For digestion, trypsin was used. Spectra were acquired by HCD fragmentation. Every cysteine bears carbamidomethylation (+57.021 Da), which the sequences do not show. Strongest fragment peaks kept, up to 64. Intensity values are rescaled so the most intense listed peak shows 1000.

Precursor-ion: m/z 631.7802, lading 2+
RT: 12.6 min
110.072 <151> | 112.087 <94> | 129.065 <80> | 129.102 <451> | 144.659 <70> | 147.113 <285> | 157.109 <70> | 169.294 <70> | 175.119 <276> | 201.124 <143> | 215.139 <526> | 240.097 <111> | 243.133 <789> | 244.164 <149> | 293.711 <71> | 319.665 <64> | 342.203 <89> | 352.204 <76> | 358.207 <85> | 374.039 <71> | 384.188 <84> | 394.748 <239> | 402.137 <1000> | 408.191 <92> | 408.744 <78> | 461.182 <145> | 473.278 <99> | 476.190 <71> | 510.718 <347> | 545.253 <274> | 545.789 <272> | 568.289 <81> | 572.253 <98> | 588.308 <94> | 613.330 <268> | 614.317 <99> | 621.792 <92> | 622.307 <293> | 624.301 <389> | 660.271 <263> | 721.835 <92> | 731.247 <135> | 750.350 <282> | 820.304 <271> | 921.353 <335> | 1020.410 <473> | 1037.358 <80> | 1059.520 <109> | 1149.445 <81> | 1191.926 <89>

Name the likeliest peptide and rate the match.
IEVTCN[+0.9840]HCTK (confidence 99%)

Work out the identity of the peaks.
402.137: y6-NH3^2; 243.133: b2; 215.139: a2; 1020.410: y8; 129.102: y1-H2O; 510.718: y8^2; 921.353: y7; 147.113: y1; 545.253: y4; 820.304: y6; 660.271: y5; 110.072: immonium H; 461.182: y7^2; 201.124: int. VT; 408.191: y3; 342.203: b3; 1149.445: y9

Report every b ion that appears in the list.
b2 and b3.

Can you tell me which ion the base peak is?
m/z: 402.137 | Ion: y6-NH3^2 | Description: the last 6 residues (CNHCTK), charge 2+ after loss of ammonia